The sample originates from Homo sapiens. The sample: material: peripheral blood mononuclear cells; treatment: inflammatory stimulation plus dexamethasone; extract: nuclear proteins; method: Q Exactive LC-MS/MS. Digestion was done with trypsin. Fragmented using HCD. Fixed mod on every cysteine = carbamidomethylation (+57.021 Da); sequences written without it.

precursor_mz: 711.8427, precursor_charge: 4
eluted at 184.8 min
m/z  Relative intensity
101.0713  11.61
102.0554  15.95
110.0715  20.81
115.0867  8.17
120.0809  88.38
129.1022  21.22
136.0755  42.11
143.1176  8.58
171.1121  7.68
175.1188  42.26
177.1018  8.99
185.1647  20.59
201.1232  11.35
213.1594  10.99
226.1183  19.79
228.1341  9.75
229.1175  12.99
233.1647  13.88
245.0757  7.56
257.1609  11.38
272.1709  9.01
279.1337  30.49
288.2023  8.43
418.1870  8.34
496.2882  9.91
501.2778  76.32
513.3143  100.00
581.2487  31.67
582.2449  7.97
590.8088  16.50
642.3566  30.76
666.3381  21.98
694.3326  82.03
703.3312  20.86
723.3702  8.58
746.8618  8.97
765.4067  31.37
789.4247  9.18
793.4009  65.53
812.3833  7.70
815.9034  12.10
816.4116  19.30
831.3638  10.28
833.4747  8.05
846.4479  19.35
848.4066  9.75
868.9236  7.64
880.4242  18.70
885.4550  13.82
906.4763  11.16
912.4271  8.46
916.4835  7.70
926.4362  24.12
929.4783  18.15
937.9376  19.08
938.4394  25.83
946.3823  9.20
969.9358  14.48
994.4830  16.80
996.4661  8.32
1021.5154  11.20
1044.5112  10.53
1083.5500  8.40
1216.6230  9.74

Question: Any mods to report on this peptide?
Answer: Yes, the peptide carries oxidation on M16.

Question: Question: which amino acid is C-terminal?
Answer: Arginine, symbol R.

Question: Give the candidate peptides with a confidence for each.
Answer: RCTYLVLDEADRMLDM[+15.9949]GFEPQIR
Estimated confidence: confident
Could also be: none found

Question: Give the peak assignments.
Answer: 101.0713 [immonium Q], 102.0554 [immonium E], 120.0809 [immonium F], 136.0755 [immonium Y], 175.1188 [y1], 185.1647 [internal-LV-28], 201.1232 [internal-LD-28], 213.1594 [internal-LV], 226.1183 [internal-PQ], 229.1175 [internal-LD], 245.0757 [internal-DE], 257.1609 [y4^2+], 288.2023 [y2], 418.1870 [b3], 496.2882 [y4-17], 513.3143 [y4], 581.2487 [b4], 642.3566 [y5], 666.3381 [a5], 694.3326 [b5], 746.8618 [b12^2+], 765.4067 [a6], 789.4247 [y6], 793.4009 [b6], 812.3833 [b13^2+], 846.4479 [y7], 868.9236 [b14^2+], 880.4242 [y15-64^2+], 912.4271 [y15^2+], 926.4362 [b15^2+], 929.4783 [y8-64], 937.9376 [y16-64^2+], 938.4394 [y16-64^2+ 13C], 969.9358 [y16^2+], 1021.5154 [b8], 1044.5112 [y9-64]

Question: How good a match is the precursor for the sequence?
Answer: Against the calculated m/z of 711.8424, the error is +0.4 ppm.